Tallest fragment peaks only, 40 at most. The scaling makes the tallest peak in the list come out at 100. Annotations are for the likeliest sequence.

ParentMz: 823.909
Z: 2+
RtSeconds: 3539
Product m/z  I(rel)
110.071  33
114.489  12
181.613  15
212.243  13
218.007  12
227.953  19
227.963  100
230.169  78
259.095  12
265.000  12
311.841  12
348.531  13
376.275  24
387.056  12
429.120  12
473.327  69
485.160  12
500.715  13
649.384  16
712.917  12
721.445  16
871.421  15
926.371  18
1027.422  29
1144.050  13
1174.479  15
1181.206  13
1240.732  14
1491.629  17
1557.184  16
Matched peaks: y1 (376.275), y2 (473.327), y4 (721.445), b6 (926.371), b7 (1027.422), b8 (1174.479), cleaved tag (230.169)
Best match: (tmt)-C(cam)GTC(cam)SMTFPK(tmt) [90%]
Mods: a TMT 6/10/11-plex tag on the N-terminus, carbamidomethylation on C1, carbamidomethylation on C4 and a TMT 6/10/11-plex tag on K10; Share of listed intensity explained: 37%; Bond coverage: 4 of 9; Source protein: LD15904p (pzg, Q9VP57); Residues: 417-426; Protein's organism: Drosophila melanogaster; Order taken from the database: C1-M6

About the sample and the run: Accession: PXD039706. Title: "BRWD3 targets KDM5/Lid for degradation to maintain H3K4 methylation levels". Derived from Drosophila melanogaster. Experimental condition: material: embryos; time: 18-24 h after egg laying; extract: anti-HA immunoprecipitation; mixed conditions: BRWD3-HA IP and Oregon-R control IP, 3 replicates each. Digestion was done with trypsin. MS2 spectra: HCD, acquired on Orbitrap Fusion.